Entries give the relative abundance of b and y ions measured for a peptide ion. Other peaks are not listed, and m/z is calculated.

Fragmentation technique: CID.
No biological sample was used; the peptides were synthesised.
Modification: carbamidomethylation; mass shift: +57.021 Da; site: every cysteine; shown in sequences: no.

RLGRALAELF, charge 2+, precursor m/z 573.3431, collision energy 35
(166.086) 3 (y1),
(270.192) 1 (b2),
(277.680) 2 (b5++),
(279.170) 6 (y2),
(327.214) 1 (b3),
(334.222) 4 (b6++),
(369.740) 7 (b7++),
(408.213) 2 (y3),
(434.262) 100 (b8++),
(483.315) 4 (b4),
(490.804) 44 (b9++),
(554.352) 2 (b5),
(738.473) 1 (b7),
(867.516) 1 (b8),
(876.494) 4 (y8),
(980.600) 2 (b9),
(989.578) 9 (y9)

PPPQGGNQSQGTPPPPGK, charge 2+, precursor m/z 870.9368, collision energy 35
(301.187) 5 (y3),
(398.240) 30 (y4),
(420.224) 4 (b4),
(477.246) 5 (b5),
(495.293) 21 (y5),
(534.267) 1 (b6),
(592.345) 88 (y6),
(648.310) 3 (b7),
(661.328) 3 (y14++),
(693.393) 3 (y7),
(725.358) 2 (y15++),
(750.414) 5 (y8),
(773.884) 77 (y16++),
(776.369) 6 (b8),
(822.410) 100 (y17++),
(863.401) 16 (b9),
(878.473) 1 (y9),
(965.505) 4 (y10),
(991.459) 5 (b10),
(1048.481) 2 (b11),
(1093.564) 2 (y11),
(1149.528) 52 (b12),
(1246.581) 7 (b13),
(1264.628) 2 (y13),
(1321.650) 9 (y14),
(1343.634) 4 (b14),
(1546.761) 11 (y16)

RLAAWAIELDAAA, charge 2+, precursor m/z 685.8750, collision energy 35
(347.156) 1 (y4),
(412.267) 3 (b4),
(456.259) 3 (b8++),
(460.240) 2 (y5),
(512.801) 6 (b9++),
(570.314) 19 (b10++),
(589.283) 8 (y6),
(598.346) 6 (b5),
(605.833) 45 (b11++),
(641.351) 100 (b12++),
(669.383) 5 (b6),
(702.367) 2 (y7),
(773.404) 2 (y8),
(782.467) 15 (b7),
(911.510) 6 (b8),
(1024.594) 8 (b9),
(1139.621) 3 (b10),
(1210.658) 5 (b11)

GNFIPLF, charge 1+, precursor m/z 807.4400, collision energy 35
(279.170) 2 (y2),
(319.140) 13 (b3),
(376.223) 100 (y3),
(432.224) 18 (b4),
(489.307) 3 (y4),
(529.277) 3 (b5),
(636.376) 2 (y5),
(642.361) 24 (b6)

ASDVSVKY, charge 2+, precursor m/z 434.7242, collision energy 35
(159.076) 15 (b2),
(182.081) 66 (y1),
(274.103) 24 (b3),
(310.176) 32 (y2),
(344.187) 7 (b7++),
(355.690) 3 (y6++),
(373.172) 34 (b4),
(399.206) 5 (y7++),
(409.245) 20 (y3),
(460.204) 11 (b5),
(496.277) 100 (y4),
(559.272) 44 (b6),
(595.345) 29 (y5),
(687.367) 62 (b7),
(710.372) 69 (y6),
(797.404) 8 (y7)

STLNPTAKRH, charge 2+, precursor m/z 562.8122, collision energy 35
(189.087) 3 (b2),
(302.171) 3 (b3),
(312.178) 7 (y2),
(355.209) 18 (y6++),
(407.227) 3 (b8++),
(412.230) 21 (y7++),
(416.214) 12 (b4),
(440.273) 8 (y3),
(468.772) 21 (y8++),
(485.277) 13 (b9++),
(511.310) 14 (y4),
(513.267) 8 (b5),
(519.296) 13 (y9++),
(612.358) 8 (y5),
(614.314) 5 (b6),
(685.352) 5 (b7),
(709.410) 100 (y6),
(813.446) 3 (b8),
(823.453) 19 (y7),
(936.537) 4 (y8),
(969.548) 18 (b9)

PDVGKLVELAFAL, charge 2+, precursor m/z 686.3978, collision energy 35
(203.139) 2 (y2),
(213.087) 5 (b2),
(312.155) 5 (b3),
(350.207) 10 (y3),
(355.216) 2 (b7++),
(369.177) 4 (b4),
(421.245) 8 (y4),
(476.279) 1 (b9++),
(497.272) 13 (b5),
(502.313) 7 (y9++),
(511.798) 11 (b10++),
(530.824) 4 (y10++),
(534.329) 11 (y5),
(580.358) 6 (y11++),
(585.332) 38 (b11++),
(610.356) 8 (b6),
(620.850) 100 (b12++),
(663.371) 18 (y6),
(709.424) 25 (b7),
(762.440) 2 (y7),
(838.467) 20 (b8),
(875.524) 4 (y8),
(951.551) 29 (b9),
(1022.588) 48 (b10),
(1060.640) 4 (y10),
(1159.708) 6 (y11),
(1169.656) 15 (b11),
(1240.694) 3 (b12)